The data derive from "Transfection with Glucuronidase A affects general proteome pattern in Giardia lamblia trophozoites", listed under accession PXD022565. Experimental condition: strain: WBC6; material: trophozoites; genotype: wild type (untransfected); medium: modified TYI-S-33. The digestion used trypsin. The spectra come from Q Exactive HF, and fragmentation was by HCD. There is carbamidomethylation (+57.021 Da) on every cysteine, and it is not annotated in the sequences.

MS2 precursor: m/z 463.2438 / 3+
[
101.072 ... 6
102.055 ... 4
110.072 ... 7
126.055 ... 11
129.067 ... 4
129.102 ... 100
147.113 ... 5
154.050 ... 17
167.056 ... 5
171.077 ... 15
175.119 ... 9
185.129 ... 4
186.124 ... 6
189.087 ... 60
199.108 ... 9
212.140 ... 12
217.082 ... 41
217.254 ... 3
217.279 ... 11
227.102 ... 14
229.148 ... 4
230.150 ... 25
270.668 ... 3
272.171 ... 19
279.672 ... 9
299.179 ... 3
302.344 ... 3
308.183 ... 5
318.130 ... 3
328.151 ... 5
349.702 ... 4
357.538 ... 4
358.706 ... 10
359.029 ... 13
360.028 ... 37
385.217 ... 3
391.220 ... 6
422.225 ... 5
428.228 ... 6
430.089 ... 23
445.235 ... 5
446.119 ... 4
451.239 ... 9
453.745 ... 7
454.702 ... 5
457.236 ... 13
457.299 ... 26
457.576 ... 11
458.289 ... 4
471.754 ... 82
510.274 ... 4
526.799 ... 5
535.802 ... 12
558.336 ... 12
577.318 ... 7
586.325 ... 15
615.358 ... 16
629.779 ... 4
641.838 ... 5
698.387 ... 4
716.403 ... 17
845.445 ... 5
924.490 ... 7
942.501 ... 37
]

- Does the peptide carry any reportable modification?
  None.

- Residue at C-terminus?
  It is arginine (R).

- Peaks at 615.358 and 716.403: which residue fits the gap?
  A residue mass of 101.048, that of threonine (T), matches the observed gap of 101.045.

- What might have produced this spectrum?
  SETKPETGTGKPR, very high

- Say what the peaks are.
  {"y9 2+": 471.754, "a2": 189.087, "b2": 217.082, "y9": 942.501, "internal-TK": 230.150, "y2": 272.171, "y7": 716.403, "y6": 615.358, "y11 2+": 586.325, "internal-PE": 227.102, "prec-H2O 3+": 457.236, "y10 2+": 535.802, "internal-TK-H2O": 212.140, "y5": 558.336, "y7 2+": 358.706, "internal-PE-CO": 199.108, "y1": 175.119, "y5 2+": 279.672, "y9-H2O": 924.490, "y11-H2O 2+": 577.318, "y11 3+": 391.220, "internal-GK": 186.124, "y12-H2O 2+": 641.838, "b6-NH3 2+": 328.151, "y6 2+": 308.183, "y8": 845.445, "y10-H2O 2+": 526.799, "imm E": 102.055, "y4 2+": 229.148, "y7-H2O 2+": 349.702, "y10 3+": 357.538, "y5-H2O 2+": 270.668, "b3": 318.130, "y6-H2O 2+": 299.179}